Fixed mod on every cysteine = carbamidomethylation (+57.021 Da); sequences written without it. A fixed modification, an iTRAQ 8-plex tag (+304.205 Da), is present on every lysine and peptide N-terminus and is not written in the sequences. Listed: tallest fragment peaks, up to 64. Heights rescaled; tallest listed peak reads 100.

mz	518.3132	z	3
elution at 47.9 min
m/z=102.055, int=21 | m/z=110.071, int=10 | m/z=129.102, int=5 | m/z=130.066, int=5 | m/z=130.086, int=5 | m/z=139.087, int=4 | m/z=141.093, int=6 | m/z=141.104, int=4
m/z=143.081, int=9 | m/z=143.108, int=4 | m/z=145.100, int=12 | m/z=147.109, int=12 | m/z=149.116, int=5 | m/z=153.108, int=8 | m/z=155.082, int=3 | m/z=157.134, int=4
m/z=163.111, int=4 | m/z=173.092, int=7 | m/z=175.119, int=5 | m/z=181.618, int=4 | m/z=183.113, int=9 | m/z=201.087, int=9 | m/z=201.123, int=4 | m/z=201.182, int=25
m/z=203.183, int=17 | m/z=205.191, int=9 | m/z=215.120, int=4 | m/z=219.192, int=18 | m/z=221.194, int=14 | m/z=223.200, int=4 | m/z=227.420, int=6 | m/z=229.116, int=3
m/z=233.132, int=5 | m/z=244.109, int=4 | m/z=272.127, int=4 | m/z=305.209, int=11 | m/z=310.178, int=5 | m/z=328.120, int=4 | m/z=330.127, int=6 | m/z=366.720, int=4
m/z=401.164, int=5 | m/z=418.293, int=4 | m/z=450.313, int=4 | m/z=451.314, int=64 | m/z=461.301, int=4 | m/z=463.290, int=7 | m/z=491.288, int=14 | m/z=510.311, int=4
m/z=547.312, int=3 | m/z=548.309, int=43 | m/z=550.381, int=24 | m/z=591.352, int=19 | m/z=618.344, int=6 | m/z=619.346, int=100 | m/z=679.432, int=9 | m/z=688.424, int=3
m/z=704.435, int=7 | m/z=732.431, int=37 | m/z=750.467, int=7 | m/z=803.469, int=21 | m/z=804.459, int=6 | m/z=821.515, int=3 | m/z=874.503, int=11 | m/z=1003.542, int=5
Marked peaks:
imm. E	102.055
internal AA	143.081
internal AE-CO	173.092
internal AE	201.087
internal EV-CO	201.123
internal EV	229.116
whole tag	305.209
y1	451.314
a1	463.290
b1	491.288
b2	548.309
y2	550.381
a3	591.352
b3	619.346
y3	679.432
a4	704.435
b4	732.431
y4	750.467
b5	803.469
y5-NH3	804.459
b6	874.503
b7	1003.542
Leading candidate: WGAIAAEVK (near certain)
Modifications: only the fixed ones; Intensity explained: 62%; Cleavages seen: 8 of 8; Observed mass: 1551.918 Da; Order not fixed by the main ion series: none

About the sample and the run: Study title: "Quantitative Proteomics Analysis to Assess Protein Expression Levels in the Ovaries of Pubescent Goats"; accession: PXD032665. The sample originates from Capra hircus. The protein sample was treated with trypsin for digestion. Instrument | Q Exactive HF.